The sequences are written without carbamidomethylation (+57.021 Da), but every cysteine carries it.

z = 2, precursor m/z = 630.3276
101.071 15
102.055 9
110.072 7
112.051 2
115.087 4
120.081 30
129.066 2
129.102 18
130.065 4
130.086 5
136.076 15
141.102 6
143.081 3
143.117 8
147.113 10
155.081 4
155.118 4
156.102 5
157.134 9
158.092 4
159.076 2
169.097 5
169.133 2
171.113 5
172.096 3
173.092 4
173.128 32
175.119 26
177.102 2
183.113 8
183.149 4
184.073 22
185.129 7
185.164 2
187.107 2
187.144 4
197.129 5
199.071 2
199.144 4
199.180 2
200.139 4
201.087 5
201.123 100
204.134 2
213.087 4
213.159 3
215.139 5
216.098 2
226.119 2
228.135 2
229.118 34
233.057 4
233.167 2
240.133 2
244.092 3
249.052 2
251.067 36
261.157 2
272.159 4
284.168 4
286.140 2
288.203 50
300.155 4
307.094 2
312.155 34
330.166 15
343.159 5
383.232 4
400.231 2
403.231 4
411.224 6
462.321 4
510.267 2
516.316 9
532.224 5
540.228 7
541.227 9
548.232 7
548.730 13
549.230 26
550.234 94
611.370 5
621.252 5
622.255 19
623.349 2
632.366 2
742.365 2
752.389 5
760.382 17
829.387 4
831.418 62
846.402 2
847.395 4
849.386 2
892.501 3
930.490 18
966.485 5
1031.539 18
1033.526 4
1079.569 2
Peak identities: [(175.119, "y(1)"), (288.203, "y(2)"), (403.231, "y(3)"), (516.316, "y(4)"), (760.382, "y(6)"), (831.418, "y(7)"), (930.490, "y(8)"), (1031.539, "y(9)"), (229.118, "b(2)"), (330.166, "b(3)"), (158.092, "y(1)-NH3"), (742.365, "y(6)-H2O"), (312.155, "b(3)-H2O"), (411.224, "b(4)-H2O"), (201.123, "a(2)"), (272.159, "int. TVA"), (300.155, "int. VAE"), (102.055, "imm(E)")]
Interpretation: DITVAEDLDLR, probability 0.99
Formula: C53H90N14O21
Theoretical neutral mass: 1258.6405 Da
Matched intensity: 41%
Cleavages seen: 8 of 10
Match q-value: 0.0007
From protein: Uncharacterized protein (D9Q98_001502, A0A9D4U0J6)
Protein positions: 739-749
Species: Chlorella vulgaris
Measured neutral mass: 1258.641 Da
Order not fixed by the main ion series: D1-I2, E6-D7

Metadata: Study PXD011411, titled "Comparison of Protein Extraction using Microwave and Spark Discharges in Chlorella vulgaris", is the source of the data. Sample source (organism): Chlorella vulgaris. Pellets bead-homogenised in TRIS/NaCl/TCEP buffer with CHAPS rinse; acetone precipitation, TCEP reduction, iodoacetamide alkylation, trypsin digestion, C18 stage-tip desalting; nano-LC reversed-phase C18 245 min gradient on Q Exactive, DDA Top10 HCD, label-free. Sample details: material: whole cells; treatment: spark discharge; extract: pellet; time: directly processed. The proteins were cleaved with trypsin. Instrument: Q Exactive; fragmentation: HCD.